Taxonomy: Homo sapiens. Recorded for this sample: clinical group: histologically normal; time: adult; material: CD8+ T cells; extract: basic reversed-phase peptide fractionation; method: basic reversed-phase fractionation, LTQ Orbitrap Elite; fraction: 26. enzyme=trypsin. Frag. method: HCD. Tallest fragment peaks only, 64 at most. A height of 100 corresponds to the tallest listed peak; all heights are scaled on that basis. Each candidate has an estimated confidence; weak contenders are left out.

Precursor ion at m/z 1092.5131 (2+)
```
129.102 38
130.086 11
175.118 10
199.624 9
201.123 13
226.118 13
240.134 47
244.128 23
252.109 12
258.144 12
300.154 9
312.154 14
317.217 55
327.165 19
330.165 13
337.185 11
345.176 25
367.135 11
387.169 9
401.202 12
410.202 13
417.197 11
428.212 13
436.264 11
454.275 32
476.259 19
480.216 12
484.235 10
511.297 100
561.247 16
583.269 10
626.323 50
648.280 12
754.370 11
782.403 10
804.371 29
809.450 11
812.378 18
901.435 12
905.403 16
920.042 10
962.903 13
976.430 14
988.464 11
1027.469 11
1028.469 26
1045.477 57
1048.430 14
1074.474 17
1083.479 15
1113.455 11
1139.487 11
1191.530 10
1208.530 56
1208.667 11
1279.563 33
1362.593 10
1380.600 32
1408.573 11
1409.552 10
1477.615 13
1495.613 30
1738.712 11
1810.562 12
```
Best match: GSLSTDKDTAYGSFQN(+0.98)GHGIK (confidence 99%)
Chemical formula: C93H142N26O35
Bonds covered: 10 of 20
From protein: Dedicator of cytokinesis protein 11 (DOCK11, Q5JSL3)
Position in protein: 1213-1233
Species: Homo sapiens
Fragment assignments: 317.217: y3; 454.275: y4; 511.297: y5; 626.323: y6; 754.370: y7; 812.378: y15²⁺; 258.144: b3; 345.176: b4; 561.247: b6; 804.371: b8; 962.903: b19²⁺; 129.102: y1-H2O; 130.086: y1-NH3; 436.264: y4-H2O; 1028.469: y10-NH3; 1191.530: y11-NH3; 240.134: b3-H2O; 327.165: b4-H2O; 428.212: b5-H2O; 480.216: b10-NH3²⁺; 201.123: int(SL); 244.128: int(DK); 252.109: int(GHG); 367.135: int(N(+0.98)GHG); 417.197: int(LSTD)